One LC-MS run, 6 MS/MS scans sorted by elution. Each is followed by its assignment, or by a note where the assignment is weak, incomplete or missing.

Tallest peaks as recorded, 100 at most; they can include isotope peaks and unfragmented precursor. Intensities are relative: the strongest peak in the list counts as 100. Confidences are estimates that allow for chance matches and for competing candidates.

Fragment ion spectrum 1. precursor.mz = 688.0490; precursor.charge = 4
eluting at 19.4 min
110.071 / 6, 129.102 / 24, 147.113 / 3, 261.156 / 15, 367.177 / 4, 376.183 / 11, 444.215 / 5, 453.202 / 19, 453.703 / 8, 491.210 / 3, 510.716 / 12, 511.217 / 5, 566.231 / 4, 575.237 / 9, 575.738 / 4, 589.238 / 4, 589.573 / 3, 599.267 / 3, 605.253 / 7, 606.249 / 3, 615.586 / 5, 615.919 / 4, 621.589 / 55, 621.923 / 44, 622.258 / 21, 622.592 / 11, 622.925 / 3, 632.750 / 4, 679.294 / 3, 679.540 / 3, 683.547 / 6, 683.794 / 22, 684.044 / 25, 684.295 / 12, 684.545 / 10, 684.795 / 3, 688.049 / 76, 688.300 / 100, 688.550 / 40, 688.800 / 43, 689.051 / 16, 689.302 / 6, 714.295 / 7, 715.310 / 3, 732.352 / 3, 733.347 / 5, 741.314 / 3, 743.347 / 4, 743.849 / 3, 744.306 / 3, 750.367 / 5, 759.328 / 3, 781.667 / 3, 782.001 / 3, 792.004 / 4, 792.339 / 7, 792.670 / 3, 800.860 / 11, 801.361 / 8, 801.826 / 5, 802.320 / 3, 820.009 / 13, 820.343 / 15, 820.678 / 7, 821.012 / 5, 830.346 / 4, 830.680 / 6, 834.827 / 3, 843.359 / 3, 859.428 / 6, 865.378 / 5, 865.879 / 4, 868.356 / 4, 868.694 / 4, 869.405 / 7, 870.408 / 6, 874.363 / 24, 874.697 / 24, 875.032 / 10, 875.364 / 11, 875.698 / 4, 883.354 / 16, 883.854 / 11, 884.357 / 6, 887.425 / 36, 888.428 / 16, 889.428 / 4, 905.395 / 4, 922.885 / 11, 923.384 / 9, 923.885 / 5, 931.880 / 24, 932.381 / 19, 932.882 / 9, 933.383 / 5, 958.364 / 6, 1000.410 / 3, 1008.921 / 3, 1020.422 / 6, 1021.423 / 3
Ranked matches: {"KYDEITHPPSTTDDEN[+0.9840]GDKNDN[+0.9840]GGK": 0.99}
Matched intensity: 89%
Backbone bonds with an ion: 17 of 24
Protein match: SWI/SNF complex subunit SWI3 (SWI3, P32591)
Peak identities: 147.11 is y_1+ +K, 261.16 is y_3+ +GG, 376.18 is y_4+ +N[+0.9840], 491.21 is y_5+ +D, 605.25 is y_6+ +N, 733.35 is y_7+ +K, 367.18 is y_7++, 905.40 is y_9+ +GD, 453.20 is y_9++, 1020.42 is y_10+ +N[+0.9840], 510.72 is y_10++, 575.24 is y_11++ +E, 632.75 is y_12++ +D, 834.83 is y_16++, 883.35 is y_17++ +P, 589.24 is y_17+++, 931.88 is y_18++ +P, 621.59 is y_18+++, 1000.41 is y_19++ +H, 781.67 is y_22+++ +EIT, 820.01 is y_23+++ +D, 874.36 is y_24+++ +Y, 750.37 is b_6+, 887.43 is b_7+ +H, 444.22 is b_7++, 743.35 is b_13++, 800.86 is b_14++ +D, 865.38 is b_15++ +E, 1008.92 is b_18++ +N[+0.9840]GD, 792.00 is b_21+++ +KND, 830.35 is b_22+++ +N[+0.9840], 868.36 is b_24+++ +GG, 129.10 is y_1-H2O+, 566.23 is y_11-H2O++, 732.35 is b_6-H2O+, 859.43 is a_7+, 683.55 is prec-H2O++++, 683.79 is prec-NH3++++, 688.05 is prec++++, 599.27 is internal PPSTTD, 110.07 is imm H, 453.70 is y_9++ M+1, 511.22 is y_10++ M+1, 575.74 is y_11++ M+1, 589.57 is y_17+++ M+1, 621.92 is y_18+++ M+1, 622.26 is y_18+++ M+2, 622.59 is y_18+++ M+3, 684.04 is prec-NH3++++ M+1, 684.30 is prec-NH3++++ M+2, 684.55 is prec-NH3++++ M+3, 688.30 is prec++++ M+1, 688.55 is prec++++ M+2, 688.80 is prec++++ M+3, 743.85 is b_13++ M+1, 782.00 is y_22+++ M+1, 792.34 is b_21+++ M+1, 792.67 is b_21+++ M+2, 801.36 is b_14++ M+1, 820.34 is y_23+++ M+1, 820.68 is y_23+++ M+2, 821.01 is y_23+++ M+3, 830.68 is b_22+++ M+1, 865.88 is b_15++ M+1, 868.69 is b_24+++ M+1, 874.70 is y_24+++ M+1, 875.03 is y_24+++ M+2, 875.36 is y_24+++ M+3, 883.85 is y_17++ M+1, 884.36 is y_17++ M+2, 888.43 is b_7+ M+1, 889.43 is b_7+ M+2, 932.38 is y_18++ M+1, 932.88 is y_18++ M+2, 933.38 is y_18++ M+3, 1021.42 is y_10+ M+1

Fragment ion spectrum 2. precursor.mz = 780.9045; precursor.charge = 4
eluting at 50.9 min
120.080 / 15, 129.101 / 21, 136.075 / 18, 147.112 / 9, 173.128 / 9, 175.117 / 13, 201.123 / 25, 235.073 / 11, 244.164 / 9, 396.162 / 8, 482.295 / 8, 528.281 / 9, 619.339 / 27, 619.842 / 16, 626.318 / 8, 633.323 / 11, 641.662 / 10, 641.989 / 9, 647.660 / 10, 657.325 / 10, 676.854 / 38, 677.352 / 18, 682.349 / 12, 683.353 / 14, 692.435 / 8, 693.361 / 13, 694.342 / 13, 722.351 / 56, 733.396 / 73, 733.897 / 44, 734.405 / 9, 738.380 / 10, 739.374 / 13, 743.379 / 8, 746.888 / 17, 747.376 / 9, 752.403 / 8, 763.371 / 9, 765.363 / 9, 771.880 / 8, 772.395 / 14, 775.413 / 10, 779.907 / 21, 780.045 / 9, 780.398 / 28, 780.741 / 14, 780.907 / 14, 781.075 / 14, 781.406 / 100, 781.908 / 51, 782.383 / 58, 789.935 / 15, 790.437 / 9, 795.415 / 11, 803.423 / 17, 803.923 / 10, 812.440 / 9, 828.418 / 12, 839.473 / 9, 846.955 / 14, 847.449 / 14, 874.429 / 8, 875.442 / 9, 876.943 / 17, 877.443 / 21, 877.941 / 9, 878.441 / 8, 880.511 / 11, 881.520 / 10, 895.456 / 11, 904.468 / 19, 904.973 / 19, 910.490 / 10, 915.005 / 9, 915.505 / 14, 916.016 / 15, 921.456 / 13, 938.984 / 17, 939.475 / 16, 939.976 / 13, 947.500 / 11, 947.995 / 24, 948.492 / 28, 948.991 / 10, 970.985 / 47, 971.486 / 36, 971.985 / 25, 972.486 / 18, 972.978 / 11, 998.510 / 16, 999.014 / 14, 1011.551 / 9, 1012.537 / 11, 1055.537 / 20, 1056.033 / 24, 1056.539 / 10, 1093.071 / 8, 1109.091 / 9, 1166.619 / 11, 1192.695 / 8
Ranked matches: {"IPLSAPLM[+15.9949]ATNTSN[+0.9840]NILDGGGTSISIHRPR": 0.85}
Matched intensity: 33%
Backbone bonds with an ion: 14 of 29
Protein match: 6-phosphofructo-2-kinase 1 (PFK26, P40433)
Peak identities: 175.12 is y_1+ +R, 619.34 is y_12++, 676.85 is y_13++ +D, 733.40 is y_14++ +L, 789.94 is y_15++ +I, 846.96 is y_16++ +N, 904.47 is y_17++ +N[+0.9840], 948.00 is y_18++ +S, 998.51 is y_19++ +T, 1055.54 is y_20++ +N, 482.30 is b_5+, 692.44 is b_7+ +PL, 839.47 is b_8+ +M[+15.9949], 910.49 is b_9+ +A, 1011.55 is b_10+ +T, 895.46 is y_17-H2O++, 938.98 is y_18-H2O++, 780.91 is prec++++, 619.84 is y_12++ M+1, 677.35 is y_13++ M+1, 733.90 is y_14++ M+1, 734.41 is y_14++ M+2, 790.44 is y_15++ M+1, 847.45 is y_16++ M+1, 904.97 is y_17++ M+1, 948.49 is y_18++ M+1, 948.99 is y_18++ M+2, 999.01 is y_19++ M+1, 1056.03 is y_20++ M+1, 1056.54 is y_20++ M+2

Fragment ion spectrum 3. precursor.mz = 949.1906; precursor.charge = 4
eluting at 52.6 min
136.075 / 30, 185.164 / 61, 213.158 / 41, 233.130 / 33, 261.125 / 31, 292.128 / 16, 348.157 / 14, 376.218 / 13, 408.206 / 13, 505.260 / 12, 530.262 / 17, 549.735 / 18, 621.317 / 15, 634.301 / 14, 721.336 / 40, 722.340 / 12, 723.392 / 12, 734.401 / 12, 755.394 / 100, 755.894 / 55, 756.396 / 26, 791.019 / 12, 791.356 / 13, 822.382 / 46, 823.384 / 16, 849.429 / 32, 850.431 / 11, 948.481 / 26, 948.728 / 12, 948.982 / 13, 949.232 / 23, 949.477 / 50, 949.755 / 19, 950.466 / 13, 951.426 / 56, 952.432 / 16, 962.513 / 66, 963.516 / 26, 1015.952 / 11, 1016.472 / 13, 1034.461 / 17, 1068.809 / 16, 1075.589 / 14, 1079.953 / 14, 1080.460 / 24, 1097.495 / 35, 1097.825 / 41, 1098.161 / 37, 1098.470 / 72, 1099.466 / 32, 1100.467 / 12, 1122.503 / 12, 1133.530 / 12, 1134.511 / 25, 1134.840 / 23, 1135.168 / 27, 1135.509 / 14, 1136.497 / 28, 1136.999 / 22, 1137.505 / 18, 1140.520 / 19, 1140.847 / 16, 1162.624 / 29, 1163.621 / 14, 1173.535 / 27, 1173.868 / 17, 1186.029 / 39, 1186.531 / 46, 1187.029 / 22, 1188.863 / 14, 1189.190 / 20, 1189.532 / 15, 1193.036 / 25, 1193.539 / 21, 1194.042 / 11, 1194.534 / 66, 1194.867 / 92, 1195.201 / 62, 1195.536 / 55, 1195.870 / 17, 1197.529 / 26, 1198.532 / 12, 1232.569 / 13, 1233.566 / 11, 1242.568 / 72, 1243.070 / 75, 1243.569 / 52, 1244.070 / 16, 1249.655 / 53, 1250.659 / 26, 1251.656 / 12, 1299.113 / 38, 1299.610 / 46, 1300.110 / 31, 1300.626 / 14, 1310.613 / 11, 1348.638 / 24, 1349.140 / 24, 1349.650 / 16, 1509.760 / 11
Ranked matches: {"VLYQSN[+0.9840]ATHDEDEFIVQHDQILVM[+15.9949]ETSEEQTK": 0.55, "VLYQ[+0.9840]SNATHDEDEFIVQHDQILVM[+15.9949]ETSEEQTK": 0.30, "VLYQSNATHDEDEFIVQ[+0.9840]HDQILVM[+15.9949]ETSEEQTK": 0.10}
Protein match: SWI/SNF global transcription activator complex subunit SWP82 (SWP82, P43554)
Peak identities (top candidate): 505.26 is y_4+, 634.30 is y_5+ +E, 721.34 is y_6+ +S, 822.38 is y_7+ +T, 951.43 is y_8+ +E, 1098.47 is y_9+ +M[+15.9949], 549.74 is y_9++, 1197.53 is y_10+ +V, 1310.61 is y_11+ +L, 1097.50 is y_28+++, 1194.53 is y_30+++ +YQ, 213.16 is b_2+ +VL, 376.22 is b_3+ +Y, 1186.03 is b_20++, 791.02 is b_20+++, 1242.57 is b_21++ +I, 1299.11 is b_22++ +L, 1348.64 is b_23++ +V, 1034.46 is y_9-CH4SO+, 1080.46 is y_9-H2O+, 1133.53 is y_10-CH4SO+, 185.16 is a_2+, 292.13 is internal YQ, 136.08 is imm Y, 722.34 is y_6+ M+1, 791.36 is b_20+++ M+1, 823.38 is y_7+ M+1, 952.43 is y_8+ M+1, 1097.83 is y_28+++ M+1, 1098.16 is y_28+++ M+2, 1099.47 is y_9+ M+1, 1100.47 is y_9+ M+2, 1186.53 is b_20++ M+1, 1187.03 is b_20++ M+2, 1194.87 is y_30+++ M+1, 1195.20 is y_30+++ M+2, 1195.54 is y_30+++ M+3, 1198.53 is y_10+ M+1, 1243.07 is b_21++ M+1, 1243.57 is b_21++ M+2, 1244.07 is b_21++ M+3, 1299.61 is b_22++ M+1, 1300.11 is b_22++ M+2, 1349.14 is b_23++ M+1, 1349.65 is b_23++ M+2

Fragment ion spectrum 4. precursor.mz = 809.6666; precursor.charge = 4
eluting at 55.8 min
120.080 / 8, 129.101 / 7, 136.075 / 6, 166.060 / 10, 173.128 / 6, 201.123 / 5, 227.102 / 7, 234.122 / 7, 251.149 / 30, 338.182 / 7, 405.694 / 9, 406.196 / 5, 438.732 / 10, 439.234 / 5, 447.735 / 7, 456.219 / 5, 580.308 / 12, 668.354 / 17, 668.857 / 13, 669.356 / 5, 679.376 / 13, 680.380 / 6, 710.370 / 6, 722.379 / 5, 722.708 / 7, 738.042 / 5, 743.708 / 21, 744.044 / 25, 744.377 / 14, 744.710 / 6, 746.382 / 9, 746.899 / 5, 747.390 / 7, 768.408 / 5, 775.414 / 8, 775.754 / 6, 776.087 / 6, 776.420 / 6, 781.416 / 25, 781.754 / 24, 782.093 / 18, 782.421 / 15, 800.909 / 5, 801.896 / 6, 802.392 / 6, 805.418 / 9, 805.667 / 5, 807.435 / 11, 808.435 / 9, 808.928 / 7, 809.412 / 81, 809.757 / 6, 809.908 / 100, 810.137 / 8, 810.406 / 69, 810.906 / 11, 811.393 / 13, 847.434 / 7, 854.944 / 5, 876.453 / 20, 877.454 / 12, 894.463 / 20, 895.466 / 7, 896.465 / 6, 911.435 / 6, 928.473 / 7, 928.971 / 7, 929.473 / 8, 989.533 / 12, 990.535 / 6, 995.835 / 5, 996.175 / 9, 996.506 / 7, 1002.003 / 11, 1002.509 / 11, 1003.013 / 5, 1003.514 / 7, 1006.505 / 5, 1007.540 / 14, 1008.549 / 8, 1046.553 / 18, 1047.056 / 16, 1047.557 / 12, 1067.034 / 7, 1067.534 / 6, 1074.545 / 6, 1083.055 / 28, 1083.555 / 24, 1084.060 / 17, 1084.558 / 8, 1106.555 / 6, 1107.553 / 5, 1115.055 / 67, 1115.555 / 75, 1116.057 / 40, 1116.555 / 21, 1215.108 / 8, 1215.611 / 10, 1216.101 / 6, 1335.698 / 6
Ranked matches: {"IHSIEVQSLPEFFTN[+0.9840]RIPSKTPEVYM[+15.9949]R": 0.98}
Matched intensity: 59%
Backbone bonds with an ion: 13 of 26
Protein match: SWI/SNF complex subunit SWI3 (SWI3, P32591)
Peak identities: 405.69 is y_6++, 911.44 is y_7+ +T, 456.22 is y_7++, 746.90 is y_12++, 854.94 is y_14++ +TN[+0.9840], 928.47 is y_15++ +F, 1002.00 is y_16++ +F, 1115.06 is y_18++ +PE, 743.71 is y_18+++, 1215.11 is y_20++ +SL, 995.84 is y_25+++, 251.15 is b_2+ +IH, 338.18 is b_3+ +S, 580.31 is b_5+ +IE, 679.38 is b_6+ +V, 807.44 is b_7+ +Q, 894.46 is b_8+ +S, 447.74 is b_8++, 1007.54 is b_9+ +L, 746.38 is y_6-CH4SO+, 847.43 is y_7-CH4SO+, 1083.06 is y_18-CH4SO++, 876.45 is b_8-H2O+, 438.73 is b_8-H2O++, 989.53 is b_9-H2O+, 1046.55 is b_18-H2O++, 805.42 is prec-NH3++++, 173.13 is internal SI-CO, 201.12 is internal SI, 227.10 is internal PE, 120.08 is imm F, 136.08 is imm Y, 406.20 is y_6++ M+1, 439.23 is b_8-H2O++ M+1, 680.38 is b_6+ M+1, 744.04 is y_18+++ M+1, 744.38 is y_18+++ M+2, 744.71 is y_18+++ M+3, 747.39 is y_6-CH4SO+ M+1, 805.67 is prec-NH3++++ M+1, 808.44 is b_7+ M+1, 877.45 is b_8-H2O+ M+1, 895.47 is b_8+ M+1, 896.47 is b_8+ M+2, 928.97 is y_15++ M+1, 929.47 is y_15++ M+2, 990.54 is b_9-H2O+ M+1, 996.18 is y_25+++ M+1, 996.51 is y_25+++ M+2, 1002.51 is y_16++ M+1, 1003.01 is y_16++ M+2, 1003.51 is y_16++ M+3, 1008.55 is b_9+ M+1, 1047.06 is b_18-H2O++ M+1, 1047.56 is b_18-H2O++ M+2, 1083.56 is y_18-CH4SO++ M+1, 1084.06 is y_18-CH4SO++ M+2, 1084.56 is y_18-CH4SO++ M+3, 1115.56 is y_18++ M+1, 1116.06 is y_18++ M+2, 1116.56 is y_18++ M+3, 1215.61 is y_20++ M+1

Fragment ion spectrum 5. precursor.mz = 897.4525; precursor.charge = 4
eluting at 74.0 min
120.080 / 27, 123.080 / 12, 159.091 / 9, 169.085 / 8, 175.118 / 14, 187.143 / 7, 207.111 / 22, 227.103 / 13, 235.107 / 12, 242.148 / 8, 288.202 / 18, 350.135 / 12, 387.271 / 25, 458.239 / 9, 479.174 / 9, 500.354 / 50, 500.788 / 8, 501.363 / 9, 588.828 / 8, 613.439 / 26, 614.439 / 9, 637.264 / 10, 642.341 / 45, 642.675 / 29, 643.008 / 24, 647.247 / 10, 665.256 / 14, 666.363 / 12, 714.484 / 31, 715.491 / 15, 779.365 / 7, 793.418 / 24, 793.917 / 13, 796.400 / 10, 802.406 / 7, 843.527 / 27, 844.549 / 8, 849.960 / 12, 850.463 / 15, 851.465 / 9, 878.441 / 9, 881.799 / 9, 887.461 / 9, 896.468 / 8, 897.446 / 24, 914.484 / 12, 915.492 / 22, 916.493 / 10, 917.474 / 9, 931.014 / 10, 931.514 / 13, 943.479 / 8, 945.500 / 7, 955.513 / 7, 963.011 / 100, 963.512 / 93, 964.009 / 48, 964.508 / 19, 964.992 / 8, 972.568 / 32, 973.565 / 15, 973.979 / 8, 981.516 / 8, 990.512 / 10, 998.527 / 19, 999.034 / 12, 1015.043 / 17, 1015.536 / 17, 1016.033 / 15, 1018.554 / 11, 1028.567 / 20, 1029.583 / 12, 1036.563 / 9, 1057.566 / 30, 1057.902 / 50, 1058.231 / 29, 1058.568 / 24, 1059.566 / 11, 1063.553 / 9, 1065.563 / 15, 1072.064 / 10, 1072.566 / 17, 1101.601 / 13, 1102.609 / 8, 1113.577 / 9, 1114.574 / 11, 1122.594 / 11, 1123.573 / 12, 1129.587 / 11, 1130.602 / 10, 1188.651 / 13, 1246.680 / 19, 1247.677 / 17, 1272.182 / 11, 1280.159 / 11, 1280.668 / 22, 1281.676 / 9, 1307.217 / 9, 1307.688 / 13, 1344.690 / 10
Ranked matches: {"SFDEWFNTPFANTGGQDKIELSEEETLLVIR at M+1": 0.75, "SFDEWFN[+0.9840]TPFANTGGQDKIELSEEETLLVIR": 0.10}
Protein match: Transcription regulatory protein SNF2 (SNF2, P22082)
Peak identities (top candidate): 175.12 is y_1+ +R, 288.20 is y_2+ +I, 387.27 is y_3+ +V, 500.35 is y_4+ +L, 613.44 is y_5+ +L, 714.48 is y_6+ +T, 843.53 is y_7+ +E, 972.57 is y_8+ +E, 1101.60 is y_9+ +E, 1188.65 is y_10+ +S, 1015.04 is y_18++, 1065.56 is y_19++ +T, 1122.59 is y_20++ +N, 1280.16 is y_23++ +PFA, 887.46 is y_24+++ +T, 235.11 is b_2+ +SF, 350.14 is b_3+ +D, 479.17 is b_4+ +E, 665.26 is b_5+ +W, 1113.58 is y_20-H2O++, 647.25 is b_5-H2O+, 207.11 is a_2+, 637.26 is a_5+, 120.08 is imm F, 159.09 is imm W, 614.44 is y_5+ M+1, 715.49 is y_6+ M+1, 973.57 is y_8+ M+1, 1015.54 is y_18++ M+1, 1016.03 is y_18++ M+2, 1102.61 is y_9+ M+1, 1280.67 is y_23++ M+1

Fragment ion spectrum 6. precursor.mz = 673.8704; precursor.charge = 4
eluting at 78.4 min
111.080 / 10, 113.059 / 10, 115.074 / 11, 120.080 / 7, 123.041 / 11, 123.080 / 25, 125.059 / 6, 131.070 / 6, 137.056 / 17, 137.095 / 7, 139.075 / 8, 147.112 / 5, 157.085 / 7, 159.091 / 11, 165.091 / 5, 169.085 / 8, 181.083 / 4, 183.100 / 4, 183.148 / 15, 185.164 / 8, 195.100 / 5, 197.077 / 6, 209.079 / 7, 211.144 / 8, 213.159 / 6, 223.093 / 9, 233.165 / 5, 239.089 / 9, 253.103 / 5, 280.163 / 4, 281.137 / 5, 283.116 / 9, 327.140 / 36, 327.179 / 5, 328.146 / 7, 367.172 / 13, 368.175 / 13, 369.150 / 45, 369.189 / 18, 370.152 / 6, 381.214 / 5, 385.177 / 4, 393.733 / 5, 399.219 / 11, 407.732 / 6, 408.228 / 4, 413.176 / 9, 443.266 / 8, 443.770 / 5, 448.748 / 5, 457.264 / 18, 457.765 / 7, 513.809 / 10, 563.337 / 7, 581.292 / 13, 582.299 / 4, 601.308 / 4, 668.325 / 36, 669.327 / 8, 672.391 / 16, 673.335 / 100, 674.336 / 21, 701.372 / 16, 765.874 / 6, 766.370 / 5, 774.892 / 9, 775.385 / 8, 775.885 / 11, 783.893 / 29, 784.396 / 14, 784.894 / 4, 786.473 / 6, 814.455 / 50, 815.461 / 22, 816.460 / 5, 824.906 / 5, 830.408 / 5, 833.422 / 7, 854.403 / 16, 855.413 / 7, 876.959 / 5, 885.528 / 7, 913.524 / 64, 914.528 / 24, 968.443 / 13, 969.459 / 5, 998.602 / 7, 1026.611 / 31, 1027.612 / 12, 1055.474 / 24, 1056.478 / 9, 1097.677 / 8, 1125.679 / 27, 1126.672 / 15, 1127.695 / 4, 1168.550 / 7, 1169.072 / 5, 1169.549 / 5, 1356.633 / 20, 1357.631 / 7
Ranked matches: {"NIRGPYLVIVPLSTLSNWSSEFAK at M+1": 0.99}
Matched intensity: 54%
Backbone bonds with an ion: 13 of 23
Protein match: Transcription regulatory protein SNF2 (SNF2, P22082)
Peak identities: 147.11 is y_1+ +K, 581.29 is y_5+, 668.33 is y_6+ +S, 854.40 is y_7+ +W, 968.44 is y_8+ +N, 1055.47 is y_9+ +S, 1168.55 is y_10+ +L, 1356.63 is y_12+ +ST, 783.89 is y_14++ +PL, 833.42 is y_15++ +V, 701.37 is b_6+, 814.46 is b_7+ +L, 407.73 is b_7++, 913.52 is b_8+ +V, 457.26 is b_8++, 1026.61 is b_9+ +I, 513.81 is b_9++, 1125.68 is b_10+ +V, 563.34 is b_10++, 774.89 is y_14-H2O++, 775.39 is y_14-NH3++, 824.91 is y_15-NH3++, 399.22 is b_7-NH3++, 448.75 is b_8-NH3++, 885.53 is a_8+, 1097.68 is a_10+, 183.15 is internal PL-CO, 185.16 is internal LV-CO, 211.14 is internal PL, 213.16 is internal LV, 120.08 is imm F, 159.09 is imm W, 457.77 is b_8++ M+1, 582.30 is y_5+ M+1, 669.33 is y_6+ M+1, 775.89 is y_14-NH3++ M+1, 784.40 is y_14++ M+1, 784.89 is y_14++ M+2, 815.46 is b_7+ M+1, 816.46 is b_7+ M+2, 855.41 is y_7+ M+1, 914.53 is b_8+ M+1, 1027.61 is b_9+ M+1, 1056.48 is y_9+ M+1, 1126.67 is b_10+ M+1, 1169.55 is y_10+ M+1, 1357.63 is y_12+ M+1

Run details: The sample was obtained from Saccharomyces cerevisiae. The study examines how the AT-hook in the catalytic subunit Snf2 regulates yeast SWI/SNF chromatin remodeling activity. Here, purified yeast SWI/SNF bound to nucleosomes was chemically crosslinked and analysed by crosslinking mass spectrometry to map contacts of the AT-hook with the SnAC and ATPase domains and with histones. Experimental condition: material: purified SWI/SNF complex bound to nucleosomes; treatment: BS3 crosslinking; dose: 115 uM BS3; time: 2 h crosslinking. Enzyme used for proteolysis: trypsin. The measurements used LTQ Orbitrap Elite as the mass spectrometer and HCD for fragmentation.